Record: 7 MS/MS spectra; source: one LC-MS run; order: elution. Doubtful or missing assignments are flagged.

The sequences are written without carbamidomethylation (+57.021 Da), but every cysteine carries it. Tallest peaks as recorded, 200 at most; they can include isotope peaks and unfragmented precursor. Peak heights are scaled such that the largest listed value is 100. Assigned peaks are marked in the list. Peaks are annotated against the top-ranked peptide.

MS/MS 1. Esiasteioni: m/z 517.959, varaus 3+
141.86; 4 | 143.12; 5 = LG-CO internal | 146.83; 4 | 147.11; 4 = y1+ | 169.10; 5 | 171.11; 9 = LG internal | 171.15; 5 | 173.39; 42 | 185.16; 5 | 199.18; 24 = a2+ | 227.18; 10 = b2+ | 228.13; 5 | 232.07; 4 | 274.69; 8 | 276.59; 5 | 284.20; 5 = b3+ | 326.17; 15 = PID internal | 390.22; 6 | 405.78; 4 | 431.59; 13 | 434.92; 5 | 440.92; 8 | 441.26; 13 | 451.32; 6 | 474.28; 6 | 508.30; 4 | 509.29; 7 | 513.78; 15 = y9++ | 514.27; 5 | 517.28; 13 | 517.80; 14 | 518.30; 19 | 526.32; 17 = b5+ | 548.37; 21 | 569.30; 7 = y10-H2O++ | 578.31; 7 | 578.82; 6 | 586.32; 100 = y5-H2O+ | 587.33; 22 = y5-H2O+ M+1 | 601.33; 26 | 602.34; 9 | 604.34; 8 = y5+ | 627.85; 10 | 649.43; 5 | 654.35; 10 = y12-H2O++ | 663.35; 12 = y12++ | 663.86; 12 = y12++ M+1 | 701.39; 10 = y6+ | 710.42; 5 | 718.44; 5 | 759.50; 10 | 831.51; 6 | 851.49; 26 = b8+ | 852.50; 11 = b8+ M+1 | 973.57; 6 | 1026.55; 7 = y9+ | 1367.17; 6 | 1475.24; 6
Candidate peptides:
1) LLGLEPIDPP(ox)KSEK | 35%
2) anything else | 65%

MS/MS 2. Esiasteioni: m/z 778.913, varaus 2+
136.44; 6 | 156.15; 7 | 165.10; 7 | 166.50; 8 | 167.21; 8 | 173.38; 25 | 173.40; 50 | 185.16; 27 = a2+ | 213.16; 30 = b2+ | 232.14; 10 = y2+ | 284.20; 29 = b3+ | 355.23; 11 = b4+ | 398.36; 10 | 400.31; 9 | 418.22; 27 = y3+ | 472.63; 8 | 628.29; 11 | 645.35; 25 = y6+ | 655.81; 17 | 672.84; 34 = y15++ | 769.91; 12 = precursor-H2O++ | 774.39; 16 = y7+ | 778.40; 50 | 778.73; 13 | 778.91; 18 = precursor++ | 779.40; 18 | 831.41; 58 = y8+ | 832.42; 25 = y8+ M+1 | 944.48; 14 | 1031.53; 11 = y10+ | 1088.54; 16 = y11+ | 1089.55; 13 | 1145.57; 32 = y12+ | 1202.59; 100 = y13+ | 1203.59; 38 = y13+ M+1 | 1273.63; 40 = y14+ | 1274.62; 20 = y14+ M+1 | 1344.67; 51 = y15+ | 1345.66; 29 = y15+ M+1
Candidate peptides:
1) IVAAGGGSLGEGAVWGR | 99%
PTMs: none
Calculated monoisotopic mass: 1555.8107 Da
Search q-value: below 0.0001
Cleavage: one end was not made by the enzyme

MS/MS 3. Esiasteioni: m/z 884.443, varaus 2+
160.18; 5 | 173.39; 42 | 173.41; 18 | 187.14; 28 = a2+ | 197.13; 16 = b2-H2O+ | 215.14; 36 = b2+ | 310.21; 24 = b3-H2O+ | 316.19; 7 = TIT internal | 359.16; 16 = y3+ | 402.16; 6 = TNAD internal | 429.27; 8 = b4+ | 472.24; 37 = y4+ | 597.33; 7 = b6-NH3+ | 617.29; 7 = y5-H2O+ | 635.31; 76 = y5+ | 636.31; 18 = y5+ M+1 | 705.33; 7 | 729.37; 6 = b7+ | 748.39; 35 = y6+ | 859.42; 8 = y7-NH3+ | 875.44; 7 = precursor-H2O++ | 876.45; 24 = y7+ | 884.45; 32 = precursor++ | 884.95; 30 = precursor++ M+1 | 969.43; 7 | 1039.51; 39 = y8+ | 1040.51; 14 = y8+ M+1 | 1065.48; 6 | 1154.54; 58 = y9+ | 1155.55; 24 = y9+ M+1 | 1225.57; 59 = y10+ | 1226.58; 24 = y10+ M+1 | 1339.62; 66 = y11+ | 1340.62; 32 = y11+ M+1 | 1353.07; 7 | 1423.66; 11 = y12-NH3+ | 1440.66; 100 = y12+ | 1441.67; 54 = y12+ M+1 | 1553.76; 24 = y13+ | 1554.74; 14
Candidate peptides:
1) LTITNADYQIYLN(-nh3)DK | 75%
2) anything else | 25%

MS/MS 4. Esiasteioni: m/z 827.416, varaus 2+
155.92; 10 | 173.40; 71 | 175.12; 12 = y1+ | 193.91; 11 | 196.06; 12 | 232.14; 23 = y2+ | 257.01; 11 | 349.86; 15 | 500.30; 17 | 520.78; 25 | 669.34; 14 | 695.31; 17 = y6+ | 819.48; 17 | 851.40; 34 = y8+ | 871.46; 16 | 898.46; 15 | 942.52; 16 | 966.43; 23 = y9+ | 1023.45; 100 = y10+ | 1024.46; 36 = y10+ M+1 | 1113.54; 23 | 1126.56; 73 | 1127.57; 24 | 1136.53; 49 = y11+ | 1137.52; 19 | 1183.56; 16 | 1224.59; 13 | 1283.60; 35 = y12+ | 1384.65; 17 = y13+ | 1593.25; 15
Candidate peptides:
1) GIVTFLGDGVYQGN(deam)GR | 90%
2) GIVTFLGDGVYQ(deam)GNGR | 5%
Positional isomers that this scan does not fully resolve.
PTMs: deamidation on N14
Calculated monoisotopic mass: 1652.8158 Da

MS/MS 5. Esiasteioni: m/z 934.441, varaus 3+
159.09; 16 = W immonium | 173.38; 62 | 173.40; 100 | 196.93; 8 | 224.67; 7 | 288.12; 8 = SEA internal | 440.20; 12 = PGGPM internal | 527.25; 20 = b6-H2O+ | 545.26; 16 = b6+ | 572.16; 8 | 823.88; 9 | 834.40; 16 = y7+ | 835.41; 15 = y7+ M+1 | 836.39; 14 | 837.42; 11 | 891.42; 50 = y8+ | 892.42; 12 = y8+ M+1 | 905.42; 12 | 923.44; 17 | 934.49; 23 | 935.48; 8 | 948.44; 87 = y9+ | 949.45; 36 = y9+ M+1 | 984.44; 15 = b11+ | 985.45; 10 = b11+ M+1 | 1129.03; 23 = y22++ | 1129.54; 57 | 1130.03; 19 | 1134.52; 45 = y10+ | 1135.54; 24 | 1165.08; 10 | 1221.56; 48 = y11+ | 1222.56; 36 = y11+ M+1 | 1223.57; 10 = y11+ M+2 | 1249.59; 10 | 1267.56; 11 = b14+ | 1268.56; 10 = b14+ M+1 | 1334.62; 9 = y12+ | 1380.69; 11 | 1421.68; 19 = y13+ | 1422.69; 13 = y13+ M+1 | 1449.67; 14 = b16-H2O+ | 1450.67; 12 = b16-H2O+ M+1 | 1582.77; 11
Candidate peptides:
1) VSEASAPGGPMPDAISISWGGPESTWSK | 90%
PTMs: none
Calculated monoisotopic mass: 2800.3014 Da
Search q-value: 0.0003
Cleavage: one end was not made by the enzyme

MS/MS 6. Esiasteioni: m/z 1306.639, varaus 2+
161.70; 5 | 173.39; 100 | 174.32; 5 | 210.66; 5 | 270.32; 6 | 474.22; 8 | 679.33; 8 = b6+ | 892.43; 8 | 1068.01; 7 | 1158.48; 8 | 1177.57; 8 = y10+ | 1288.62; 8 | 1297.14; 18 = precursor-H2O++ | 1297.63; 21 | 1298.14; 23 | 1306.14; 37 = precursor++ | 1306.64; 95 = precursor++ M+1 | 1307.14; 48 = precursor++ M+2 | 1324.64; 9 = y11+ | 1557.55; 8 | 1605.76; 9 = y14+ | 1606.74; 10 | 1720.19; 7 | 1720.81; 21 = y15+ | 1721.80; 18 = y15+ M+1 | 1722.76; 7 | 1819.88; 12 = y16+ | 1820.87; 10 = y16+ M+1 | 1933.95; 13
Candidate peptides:
1) EYVSSLLVDSGHFDEAQIEAFVR at M+1 | 90%
PTMs: none
Calculated monoisotopic mass: 2610.2602 Da
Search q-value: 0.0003

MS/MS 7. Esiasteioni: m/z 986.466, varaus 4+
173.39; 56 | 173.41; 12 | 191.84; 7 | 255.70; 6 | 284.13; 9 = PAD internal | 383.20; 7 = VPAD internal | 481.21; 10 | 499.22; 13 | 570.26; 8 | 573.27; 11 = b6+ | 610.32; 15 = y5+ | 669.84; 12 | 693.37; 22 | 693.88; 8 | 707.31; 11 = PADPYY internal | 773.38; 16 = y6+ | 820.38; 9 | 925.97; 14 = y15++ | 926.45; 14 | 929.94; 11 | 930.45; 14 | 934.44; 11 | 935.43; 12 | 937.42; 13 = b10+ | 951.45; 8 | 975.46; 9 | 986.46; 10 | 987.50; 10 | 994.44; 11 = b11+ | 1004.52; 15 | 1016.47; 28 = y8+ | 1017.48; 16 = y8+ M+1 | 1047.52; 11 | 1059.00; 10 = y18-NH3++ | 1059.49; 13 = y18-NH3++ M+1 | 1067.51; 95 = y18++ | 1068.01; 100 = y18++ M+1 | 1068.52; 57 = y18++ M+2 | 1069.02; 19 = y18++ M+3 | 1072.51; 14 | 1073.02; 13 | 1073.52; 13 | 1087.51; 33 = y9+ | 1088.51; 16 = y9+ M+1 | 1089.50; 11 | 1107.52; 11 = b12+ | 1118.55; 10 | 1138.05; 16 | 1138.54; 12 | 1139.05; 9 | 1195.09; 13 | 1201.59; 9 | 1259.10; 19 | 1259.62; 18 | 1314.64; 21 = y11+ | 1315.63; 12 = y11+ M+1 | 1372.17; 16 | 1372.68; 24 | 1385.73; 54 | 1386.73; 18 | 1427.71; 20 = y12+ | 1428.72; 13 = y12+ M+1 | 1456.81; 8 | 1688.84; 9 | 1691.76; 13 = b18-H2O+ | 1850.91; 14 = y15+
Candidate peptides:
1) AIMDAASGGYGLIDGTDTVPADPYYLNLANEYSYNVK at M+1 | 90%
PTMs: none
Calculated monoisotopic mass: 3940.8353 Da
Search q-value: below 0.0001

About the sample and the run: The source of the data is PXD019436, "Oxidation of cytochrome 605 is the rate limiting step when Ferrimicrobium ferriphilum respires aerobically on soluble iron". Organism: Ferrimicrobium acidiphilum DSM 19497. Recorded for this sample: run type: fraction series; strain: DSM 19497; material: cells; fraction: basic reverse phase fraction 11. The proteins had been digested by trypsin. Instrument: Orbitrap Fusion (fragmentation by HCD).